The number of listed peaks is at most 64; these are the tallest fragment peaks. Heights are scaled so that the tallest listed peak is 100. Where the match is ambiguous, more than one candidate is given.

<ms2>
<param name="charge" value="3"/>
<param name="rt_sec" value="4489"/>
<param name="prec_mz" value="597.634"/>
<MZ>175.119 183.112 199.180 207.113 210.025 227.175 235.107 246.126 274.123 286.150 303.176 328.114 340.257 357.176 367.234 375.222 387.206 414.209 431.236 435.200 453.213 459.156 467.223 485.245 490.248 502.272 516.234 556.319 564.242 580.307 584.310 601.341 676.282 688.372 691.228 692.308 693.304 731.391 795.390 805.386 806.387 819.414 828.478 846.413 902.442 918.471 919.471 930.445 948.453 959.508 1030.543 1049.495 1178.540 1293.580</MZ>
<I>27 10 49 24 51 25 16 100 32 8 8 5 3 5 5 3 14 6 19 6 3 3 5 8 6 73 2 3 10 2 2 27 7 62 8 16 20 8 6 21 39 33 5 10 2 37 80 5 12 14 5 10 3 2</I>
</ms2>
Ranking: {"IILSADETEMSVAQQR": "99%"}
Molecular formula: C74H127N21O28S | Calculated mass: 1789.8880 Da | Explained intensity: 40% | Backbone bonds with an ion: 13 of 15 | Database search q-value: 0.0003 | From protein: Leucine-rich repeat-containing protein DDB_G0290503 isoform X1 (LOC106569441, A0ABM3CUI0) | Residues: 2152-2167 | Taxon: Salmo salar | Precursor neutral mass: 1789.880 Da | Order not fixed by the main ion series: S4-A5
Matched peaks: {"175.119": "y1+", "303.176": "y2+", "431.236": "y3+", "502.272": "y4+", "601.341": "y5+", "688.372": "y6+", "819.414": "y7+", "948.453": "y8+", "1049.495": "y9+", "1178.540": "y10+", "1293.580": "y11+", "227.175": "b2+", "340.257": "b3+", "286.150": "y2-NH3+", "414.209": "y3-NH3+", "485.245": "y4-NH3+", "584.310": "y5-NH3+", "930.445": "y8-H2O+", "199.180": "a2+"}
Probably mixed in: C[+57.0215]ILLQEMER [z=2] - b2+ 274.123, b3+ 387.206, y3+ 435.200, y4+ 564.242, y6+ 805.386, y7+ 918.471

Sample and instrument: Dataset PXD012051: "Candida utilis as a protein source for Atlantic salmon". The sample originates from Salmo salar. The sample: material: blood plasma. Proteolysis: trypsin. The experiment used Q Exactive as its mass spectrometer.